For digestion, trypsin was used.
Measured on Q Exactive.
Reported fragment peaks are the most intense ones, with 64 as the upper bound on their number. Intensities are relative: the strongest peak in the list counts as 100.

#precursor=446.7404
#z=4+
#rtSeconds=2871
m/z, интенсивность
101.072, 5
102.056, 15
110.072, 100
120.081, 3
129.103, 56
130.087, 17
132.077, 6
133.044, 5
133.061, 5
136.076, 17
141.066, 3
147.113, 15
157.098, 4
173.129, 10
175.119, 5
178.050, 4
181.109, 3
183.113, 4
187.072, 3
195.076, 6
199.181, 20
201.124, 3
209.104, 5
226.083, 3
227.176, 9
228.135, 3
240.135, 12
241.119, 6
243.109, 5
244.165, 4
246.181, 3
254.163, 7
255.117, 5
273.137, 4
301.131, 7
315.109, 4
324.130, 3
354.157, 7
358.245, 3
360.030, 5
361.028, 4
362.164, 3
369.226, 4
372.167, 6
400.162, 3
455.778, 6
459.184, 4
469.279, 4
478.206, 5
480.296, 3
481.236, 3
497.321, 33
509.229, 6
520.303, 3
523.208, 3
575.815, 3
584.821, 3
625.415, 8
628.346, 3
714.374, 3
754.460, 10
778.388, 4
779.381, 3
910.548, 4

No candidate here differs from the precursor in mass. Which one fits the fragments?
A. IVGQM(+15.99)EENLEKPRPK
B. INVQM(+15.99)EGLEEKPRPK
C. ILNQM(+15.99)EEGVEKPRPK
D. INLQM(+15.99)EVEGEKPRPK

Best fit: C
Count of matched b and y ions: 5 for A, 6 for B, 11 for C and 9 for D.

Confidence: 99%
Peak identities:
129.103 y1-H2O
497.321 y4
199.181 a2
130.087 y1-NH3
102.056 imm E
147.113 y1
754.460 y6
227.176 b2
625.415 y5
455.778 y8^2
101.072 imm Q
244.165 y2
469.279 b4
910.548 y8
575.815 y10-H2O^2
584.821 y10^2
520.303 y9^2
480.296 y4-NH3